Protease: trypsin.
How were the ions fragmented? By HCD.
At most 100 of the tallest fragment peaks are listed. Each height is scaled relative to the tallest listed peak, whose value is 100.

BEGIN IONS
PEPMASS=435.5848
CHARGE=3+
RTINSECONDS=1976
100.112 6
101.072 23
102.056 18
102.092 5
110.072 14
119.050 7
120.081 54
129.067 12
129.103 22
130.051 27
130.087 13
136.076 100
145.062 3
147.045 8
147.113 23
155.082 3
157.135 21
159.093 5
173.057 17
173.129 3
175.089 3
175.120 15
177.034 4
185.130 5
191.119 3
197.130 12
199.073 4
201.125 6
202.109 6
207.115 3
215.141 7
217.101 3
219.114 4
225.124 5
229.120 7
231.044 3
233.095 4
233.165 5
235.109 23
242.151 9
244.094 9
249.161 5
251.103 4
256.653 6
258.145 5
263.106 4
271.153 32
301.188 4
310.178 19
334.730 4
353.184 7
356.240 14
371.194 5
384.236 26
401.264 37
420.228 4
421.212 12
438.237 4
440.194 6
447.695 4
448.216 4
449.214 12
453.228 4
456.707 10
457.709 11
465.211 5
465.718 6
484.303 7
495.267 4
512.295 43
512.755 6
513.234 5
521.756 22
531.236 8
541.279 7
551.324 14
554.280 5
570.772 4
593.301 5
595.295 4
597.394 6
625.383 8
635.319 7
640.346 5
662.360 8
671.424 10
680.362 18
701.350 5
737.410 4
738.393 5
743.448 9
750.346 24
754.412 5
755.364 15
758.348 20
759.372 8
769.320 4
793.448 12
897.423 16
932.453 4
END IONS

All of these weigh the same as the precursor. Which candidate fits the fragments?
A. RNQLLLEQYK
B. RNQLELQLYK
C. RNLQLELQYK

RNLQLELQYK, listed as C. A count of matched b and y ions gives 9 for A, 8 for B and 12 for C.

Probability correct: 99%
Fragment matches:
- 136.076: imm. Y
- 512.295: b4
- 271.153: b2
- 384.236: b3
- 101.072: imm. Q
- 147.113: y1
- 129.103: y1-H2O
- 310.178: y2
- 680.362: y5
- 102.056: imm. E
- 551.324: y4
- 356.240: a3
- 130.087: y1-NH3
- 421.212: y3-NH3
- 793.448: y6
- 662.360: y5-H2O
- 625.383: b5
- 484.303: a4
- 353.184: internal QLE-H2O
- 256.653: b4++
- 371.194: internal QLE
- 754.412: b6
- 438.237: y3
- 495.267: b4-NH3
- 420.228: y3-H2O